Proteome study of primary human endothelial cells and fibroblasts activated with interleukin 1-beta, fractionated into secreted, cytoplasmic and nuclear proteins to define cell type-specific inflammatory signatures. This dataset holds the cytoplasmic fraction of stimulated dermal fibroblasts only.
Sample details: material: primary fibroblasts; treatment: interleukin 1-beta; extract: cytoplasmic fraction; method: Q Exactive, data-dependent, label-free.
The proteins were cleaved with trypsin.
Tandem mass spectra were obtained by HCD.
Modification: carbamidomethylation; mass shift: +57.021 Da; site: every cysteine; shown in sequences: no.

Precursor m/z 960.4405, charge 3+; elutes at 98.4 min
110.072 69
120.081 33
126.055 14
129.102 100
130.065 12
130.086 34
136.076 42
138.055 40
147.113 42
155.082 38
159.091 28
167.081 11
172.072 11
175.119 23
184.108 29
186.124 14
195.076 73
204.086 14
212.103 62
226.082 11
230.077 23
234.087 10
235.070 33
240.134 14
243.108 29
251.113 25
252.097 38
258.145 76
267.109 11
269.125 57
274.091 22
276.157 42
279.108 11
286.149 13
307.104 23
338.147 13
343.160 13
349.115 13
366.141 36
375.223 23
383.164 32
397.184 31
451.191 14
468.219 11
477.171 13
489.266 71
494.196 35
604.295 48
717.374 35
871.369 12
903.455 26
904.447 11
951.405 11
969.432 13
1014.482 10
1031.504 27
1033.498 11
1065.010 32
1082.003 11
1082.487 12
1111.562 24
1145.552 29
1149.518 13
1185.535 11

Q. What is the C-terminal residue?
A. K = lysine.

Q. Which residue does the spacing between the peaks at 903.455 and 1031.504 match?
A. Between the peaks lies a gap of 128.049, matching glutamine (Q), for which the residue mass is 128.059.

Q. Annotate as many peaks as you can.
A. y1-H2O (129.102), y2-H2O (258.145), b2-NH3 (195.076), y4 (489.266), H immonium (110.072), b2 (212.103), b3 (269.125), y5 (604.295), y1 (147.113), Y immonium (136.076), y2 (276.157), internal PG (155.082), b3-NH3 (252.097), b4-NH3 (366.141), b5-NH3 (494.196), y6 (717.374), y1-NH3 (130.086), F immonium (120.081), b4 (383.164), internal PGNQ (397.184), a2 (184.108), internal NQ (243.108), y9 (1145.552), W immonium (159.091), y8 (1031.504), y7 (903.455), b3-H2O (251.113), y3 (375.223), internal DN (230.077), y18(2+) (1149.518), internal IDN (343.160), internal PGNQA (468.219), internal EH (267.109), internal GN (172.072), y8-NH3 (1014.482)

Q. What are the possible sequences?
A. NPGNQAAYEHFETM(ox)KNQWIDNVEK
Assignment confidence: 99%

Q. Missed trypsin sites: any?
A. 1 altogether: after K15.

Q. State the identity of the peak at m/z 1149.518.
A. The peak at m/z 1149.518 is the ion y18(2+), which here means the last 18 residues (AYEHFETMKNQWIDNVEK), charge 2+.